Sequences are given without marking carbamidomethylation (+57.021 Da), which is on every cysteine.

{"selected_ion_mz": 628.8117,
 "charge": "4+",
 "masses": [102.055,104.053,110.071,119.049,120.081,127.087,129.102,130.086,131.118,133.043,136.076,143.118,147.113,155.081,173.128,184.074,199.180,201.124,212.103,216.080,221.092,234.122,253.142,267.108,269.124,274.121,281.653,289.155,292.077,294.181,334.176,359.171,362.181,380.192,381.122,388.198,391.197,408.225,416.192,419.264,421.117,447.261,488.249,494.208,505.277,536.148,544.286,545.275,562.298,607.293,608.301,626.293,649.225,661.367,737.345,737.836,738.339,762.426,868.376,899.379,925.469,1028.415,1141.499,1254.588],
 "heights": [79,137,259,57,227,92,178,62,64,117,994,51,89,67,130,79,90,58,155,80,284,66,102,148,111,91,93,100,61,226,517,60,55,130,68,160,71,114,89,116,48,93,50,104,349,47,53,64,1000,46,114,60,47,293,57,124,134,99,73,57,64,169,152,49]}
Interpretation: YGIICMEDLIHEIYTVGPNFK
Conf.: 99%
Modified residues: only the fixed ones | Formula: C115H174N26O33S2 | Monoisotopic mass: 2511.2178 Da | Residues the ladder does not order: Y1-G2, M6-E12, I13-T15
Ions assigned: 562.298 [y5]; 136.076 [Imm-Y]; 334.176 [b3]; 505.277 [y4]; 661.367 [y6]; 221.092 [b2]; 110.071 [Imm-H]; 120.081 [Imm-F]; 294.181 [y2]; 129.102 [y1-H2O]; 212.103 [internal PN]; 267.108 [internal HE]; 104.053 [Imm-M]; 738.339 [b12²⁺ 13C]; 380.192 [internal IHE]; 173.128 [internal TV-CO]; 737.836 [b12²⁺]; 133.043 [Imm-C(cam)]; 419.264 [a4]; 408.225 [y3]; 269.124 [internal GPN]; 253.142 [y4²⁺]; 447.261 [b4]; 281.653 [y5²⁺]; 127.087 [internal GP-CO]; 274.121 [internal IC]; 147.113 [y1]; 416.192 [internal GPNF]; 102.055 [Imm-E]; 391.197 [y3-NH3]; 155.081 [internal GP]; 545.275 [y5-NH3]; 130.086 [y1-NH3]; 292.077 [internal CM]; 359.171 [internal PNF]; 201.124 [internal TV]; 362.181 [internal IHE-H2O]; 488.249 [y4-NH3]; 536.148 [internal CMED]; 607.293 [b5]

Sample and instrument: The biological source of the sample is Neurospora crassa. Experimental condition: strain: FGSC 2489; genotype: wild type; medium: Vogel's salts, pre-grown on 2% sucrose; treatment: glucomannodextrins; dose: 2 mM; time: 2 minute. The proteins underwent trypsin digestion. Measurements were performed with Q Exactive as the instrument.